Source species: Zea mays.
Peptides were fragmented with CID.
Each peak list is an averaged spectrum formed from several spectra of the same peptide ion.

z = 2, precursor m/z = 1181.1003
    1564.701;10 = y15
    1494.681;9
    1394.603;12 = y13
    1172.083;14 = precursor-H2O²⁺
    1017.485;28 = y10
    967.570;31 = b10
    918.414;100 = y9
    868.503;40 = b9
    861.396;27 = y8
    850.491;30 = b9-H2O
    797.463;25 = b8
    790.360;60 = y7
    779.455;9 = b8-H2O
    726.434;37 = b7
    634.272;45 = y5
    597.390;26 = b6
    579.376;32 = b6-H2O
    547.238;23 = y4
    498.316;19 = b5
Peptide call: LVLATVEAAVDDFVGAGVSEQDR, probability 99%
Theoretical neutral mass: 2360.1860 Da; Intensity explained: 99%; Cleavages seen: 12 of 22